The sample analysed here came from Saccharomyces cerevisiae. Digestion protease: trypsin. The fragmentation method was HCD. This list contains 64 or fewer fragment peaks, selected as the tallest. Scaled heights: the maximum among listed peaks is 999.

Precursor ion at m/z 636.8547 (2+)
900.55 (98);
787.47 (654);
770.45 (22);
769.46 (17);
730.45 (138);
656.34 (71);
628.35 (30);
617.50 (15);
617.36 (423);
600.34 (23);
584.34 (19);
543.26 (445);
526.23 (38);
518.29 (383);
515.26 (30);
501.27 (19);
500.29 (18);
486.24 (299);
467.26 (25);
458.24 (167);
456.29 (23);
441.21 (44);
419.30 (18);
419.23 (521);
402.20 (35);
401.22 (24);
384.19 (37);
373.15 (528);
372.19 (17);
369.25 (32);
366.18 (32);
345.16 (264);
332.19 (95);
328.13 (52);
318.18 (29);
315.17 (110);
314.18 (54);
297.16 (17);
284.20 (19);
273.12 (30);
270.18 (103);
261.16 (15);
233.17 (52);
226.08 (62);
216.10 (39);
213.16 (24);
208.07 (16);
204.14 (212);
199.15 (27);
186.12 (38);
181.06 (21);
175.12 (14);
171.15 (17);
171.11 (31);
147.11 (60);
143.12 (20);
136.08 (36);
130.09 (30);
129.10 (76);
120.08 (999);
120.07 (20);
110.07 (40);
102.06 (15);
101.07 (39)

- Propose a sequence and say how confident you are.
  #1 (-17.03)-QNFLGLVVSQGK [almost certain, 99%]

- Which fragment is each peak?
  101.07: Imm-Q | 120.08: Imm-F | 129.10: y1-H2O+ | 130.09: y1-NH3+ | 143.12: internal LG-CO | 147.11: y1+ | 171.11: internal LG | 171.15: internal VV-CO | 186.12: y2-H2O+ | 199.15: internal VV | 204.14: y2+ | 208.07: b2-H2O+ | 213.16: internal LV | 216.10: internal SQ | 226.08: b2+ | 233.17: internal FL-CO | 261.16: internal FL | 270.18: internal GLV | 273.12: internal SQG | 314.18: y3-H2O+ | 315.17: y3-NH3+ | 318.18: internal FLG | 332.19: y3+ | 345.16: a3+ | 369.25: internal GLVV | 372.19: internal VSQG | 373.15: b3+ | 401.22: y4-H2O+ | 402.20: y4-NH3+ | 419.23: y4+ | 458.24: a4+ | 486.24: b4+ | 500.29: y5-H2O+ | 501.27: y5-NH3+ | 515.26: a5+ | 518.29: y5+ | 526.23: b5-NH3+ | 543.26: b5+ | 600.34: y6-NH3+ | 617.36: y6+ | 628.35: a6+ | 656.34: b6+ | 730.45: y7+ | 769.46: y8-H2O+ | 770.45: y8-NH3+ | 787.47: y8+ | 900.55: y9+

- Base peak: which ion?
  m/z 120.08 represents Imm-F, namely the immonium ion of phenylalanine.

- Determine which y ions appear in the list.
  y1, y2, y3, y4, y5, y6, y7, y8 and y9.

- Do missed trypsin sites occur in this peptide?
  Zero missed sites.